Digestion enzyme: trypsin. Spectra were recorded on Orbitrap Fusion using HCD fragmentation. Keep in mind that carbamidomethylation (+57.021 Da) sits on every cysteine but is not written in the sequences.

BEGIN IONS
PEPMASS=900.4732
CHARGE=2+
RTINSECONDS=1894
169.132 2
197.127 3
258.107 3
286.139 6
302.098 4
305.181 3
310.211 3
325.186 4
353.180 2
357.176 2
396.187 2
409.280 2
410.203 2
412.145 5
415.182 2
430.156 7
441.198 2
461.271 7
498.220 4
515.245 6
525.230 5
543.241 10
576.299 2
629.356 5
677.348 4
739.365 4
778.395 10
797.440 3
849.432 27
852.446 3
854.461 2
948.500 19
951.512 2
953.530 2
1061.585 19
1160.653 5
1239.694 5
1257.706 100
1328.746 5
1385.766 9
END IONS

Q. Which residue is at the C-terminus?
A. Lysine (K).

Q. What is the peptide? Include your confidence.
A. LGDEGAPVLVATTDGVGTK
Estimated probability: 99%

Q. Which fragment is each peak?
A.
mz,ion
305.181,y3
461.271,y5
576.299,y6
677.348,y7
778.395,y8
849.432,y9
948.500,y10
1061.585,y11
1160.653,y12
1257.706,y13
629.356,y13²⁺
1328.746,y14
1385.766,y15
286.139,b3
415.182,b4
543.241,b6
739.365,b8
852.446,b9
951.512,b10
1239.694,y13-H2O
525.230,b6-H2O
515.245,a6
169.132,internal PV-CO
197.127,internal PV
258.107,internal EGA
302.098,internal GDE
310.211,internal PVL
325.186,internal GAPV
409.280,internal PVLV

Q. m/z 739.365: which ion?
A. The m/z 739.365 peak is b8, meaning the first 8 residues (LGDEGAPV), charge 1+.

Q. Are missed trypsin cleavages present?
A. Zero missed sites.

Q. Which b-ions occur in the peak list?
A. b3, b4, b6, b8, b9 and b10.